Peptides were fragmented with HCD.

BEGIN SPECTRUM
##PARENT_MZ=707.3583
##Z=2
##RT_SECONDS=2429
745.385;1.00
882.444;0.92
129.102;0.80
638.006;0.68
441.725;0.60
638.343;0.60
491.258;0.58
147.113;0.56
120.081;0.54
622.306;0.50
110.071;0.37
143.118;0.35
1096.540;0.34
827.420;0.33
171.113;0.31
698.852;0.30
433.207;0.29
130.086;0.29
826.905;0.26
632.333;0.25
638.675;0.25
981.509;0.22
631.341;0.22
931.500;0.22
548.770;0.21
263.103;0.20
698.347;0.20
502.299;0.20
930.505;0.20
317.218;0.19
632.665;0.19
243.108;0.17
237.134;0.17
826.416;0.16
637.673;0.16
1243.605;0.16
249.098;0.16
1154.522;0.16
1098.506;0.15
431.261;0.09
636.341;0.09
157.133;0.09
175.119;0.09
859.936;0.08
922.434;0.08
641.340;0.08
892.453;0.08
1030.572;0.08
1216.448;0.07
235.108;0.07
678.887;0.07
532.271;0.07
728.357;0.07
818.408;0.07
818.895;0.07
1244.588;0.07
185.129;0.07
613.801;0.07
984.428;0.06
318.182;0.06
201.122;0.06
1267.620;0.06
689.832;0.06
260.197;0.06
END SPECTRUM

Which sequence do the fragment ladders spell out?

The precursor appears at m/z 707.3583 with charge 2+; its neutral mass is 1412.702 Da.

We read the y series from the C-terminus, starting from water plus a proton (19.018):
y1 147.113: +128.095 = K
y2 260.197: +113.084 = L/I
y3 317.218: +57.021 = G
y4 431.261: +114.043 = N
y5 502.299: +71.038 = A
y6 631.341: +129.042 = E
y7 745.385: +114.044 = N
y8 882.444: +137.059 = H
y9 981.509: +99.065 = V
y10 1096.540: +115.031 = D
y11 1243.605: +147.065 = F
Subtract the last y ion from the whole peptide (MH+): 170.10 = tentatively A + V, or G + L/I, order unknown

b ladder from the N-terminus, baseline proton = 1.007:
b2 171.113: +170.106 = tentatively A + V, or G + L/I, order unknown
b3 318.182: +147.069 = F
b4 433.207: +115.025 = D
b5 532.271: +99.064 = V
b ion 1154.522: +622.251 = a gap, left open
b ion 1267.620: +113.098 = L/I
MH+ - H2O - last b ion: 128.08 = K

Partial sequence: [170.106 Da]FDVHNEANGLK. Mass does not tell L from I, so L stands for either.

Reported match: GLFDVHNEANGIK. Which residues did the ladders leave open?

- GL: calculated 170.106, observed 170.106
The whole peptide comes to 1412.705 Da, against 1412.702 measured.

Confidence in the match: 99%
Matched peaks: 745.385 [y7], 882.444 [y8], 129.102 [y1-H2O], 441.725 [y8^2], 491.258 [y9^2], 147.113 [y1], 120.081 [Imm-F], 622.306 [y11^2], 110.071 [Imm-H], 143.118 [a2], 1096.540 [y10], 171.113 [b2], 698.852 [precursor-NH3^2], 433.207 [b4], 130.086 [y1-NH3], 981.509 [y9], 631.341 [y6], 548.770 [y10^2], 263.103 [internal FD], 698.347 [precursor-H2O^2], 502.299 [y5], 317.218 [y3], 243.108 [internal ANG], 237.134 [internal VH], 1243.605 [y11], 1154.522 [b11], 431.261 [y4], 235.108 [internal FD-CO], 532.271 [b5], 728.357 [y7-NH3], 318.182 [b3], 1267.620 [b12], 260.197 [y2]